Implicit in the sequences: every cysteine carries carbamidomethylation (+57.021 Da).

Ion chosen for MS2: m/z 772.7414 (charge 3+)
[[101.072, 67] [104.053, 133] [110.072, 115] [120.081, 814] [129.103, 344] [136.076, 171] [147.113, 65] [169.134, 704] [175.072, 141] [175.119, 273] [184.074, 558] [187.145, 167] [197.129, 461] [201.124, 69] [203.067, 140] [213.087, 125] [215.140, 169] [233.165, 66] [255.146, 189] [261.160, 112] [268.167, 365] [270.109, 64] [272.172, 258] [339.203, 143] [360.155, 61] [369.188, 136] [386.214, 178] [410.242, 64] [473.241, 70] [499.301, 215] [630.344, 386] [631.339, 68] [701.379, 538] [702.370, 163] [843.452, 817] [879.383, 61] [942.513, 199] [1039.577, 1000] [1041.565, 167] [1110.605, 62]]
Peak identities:
| m/z | ion |
|---|---|
| 175.119 | y1 +R |
| 272.172 | y2 +P |
| 386.214 | y3 +N |
| 499.301 | y4 +L |
| 630.344 | y5 +M |
| 701.379 | y6 +A |
| 843.452 | y8 +AA |
| 942.513 | y9 +V |
| 1039.577 | y10 +P |
| 1110.605 | y11 +A |
| 203.067 | b2 +SD |
| 879.383 | b8 |
| 255.146 | y2-NH3 |
| 369.188 | y3-NH3 |
| 175.072 | a2 |
| 169.134 | int. PV-CO |
| 187.145 | int. IT-CO |
| 197.129 | int. PV |
| 213.087 | int. PD |
| 215.140 | int. IT |
| 233.165 | int. FL-CO |
| 261.160 | int. FL |
| 268.167 | int. APV |
| 270.109 | int. GPD |
| 339.203 | int. APVA |
| 360.155 | int. PDF |
| 410.242 | int. PVAAA |
| 473.241 | int. PDFL |
| 104.053 | M immonium |
| 120.081 | F immonium |
Top candidate: SDFGPDFLITLAPVAAAMLNPR
Match probability: 0.99
Modifications: none
Chemical formula: C106H166N26O30S
Theoretical neutral mass: 2315.1984 Da
Error: +1.7 ppm
Matched intensity: 82%
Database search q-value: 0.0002
From protein: Class III chitinase (NCU01393, F5HFI3)
Residues: 158-179
Taxon: Neurospora crassa

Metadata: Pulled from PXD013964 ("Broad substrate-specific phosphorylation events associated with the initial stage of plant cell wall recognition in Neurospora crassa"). The biological material was derived from Neurospora crassa. Experimental condition: strain: FGSC 2489; genotype: wild type; medium: Vogel's salts, pre-grown on 2% sucrose; treatment: D-xylose; dose: 2 mM; time: 2 minute. Peptides were generated by digestion with trypsin. Mass spectrometer: Q Exactive.